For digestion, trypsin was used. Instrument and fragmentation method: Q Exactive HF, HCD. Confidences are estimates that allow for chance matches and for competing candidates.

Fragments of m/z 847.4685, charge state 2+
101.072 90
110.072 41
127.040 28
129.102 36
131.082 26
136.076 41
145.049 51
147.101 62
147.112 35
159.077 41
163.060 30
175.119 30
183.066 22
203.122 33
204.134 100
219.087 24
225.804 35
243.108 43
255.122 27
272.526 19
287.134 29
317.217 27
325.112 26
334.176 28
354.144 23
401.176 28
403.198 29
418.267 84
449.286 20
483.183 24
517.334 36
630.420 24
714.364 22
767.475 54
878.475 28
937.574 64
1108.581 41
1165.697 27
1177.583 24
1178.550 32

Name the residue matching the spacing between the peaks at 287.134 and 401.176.
The observed gap, 114.042, agrees with the residue mass of asparagine (N), 114.043.

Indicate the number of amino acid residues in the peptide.
Length: 16 residues.

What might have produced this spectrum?
SAQNQEVAVHLVTLGK [0.99]

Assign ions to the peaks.
imm(Q) at 101.072, imm(H) at 110.072, y1-H2O at 129.102, a2 at 131.082, y1 at 147.112, b2 at 159.077, y2 at 204.134, internal QN at 243.108, b3 at 287.134, y3 at 317.217, b4 at 401.176, y4 at 418.267, internal VHLV at 449.286, y5 at 517.334, y6 at 630.420, y7 at 767.475, y9 at 937.574, y11 at 1165.697, b11 at 1177.583

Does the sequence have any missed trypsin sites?
Missed sites: 0.

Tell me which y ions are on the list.
y1, y2, y3, y4, y5, y6, y7, y9 and y11.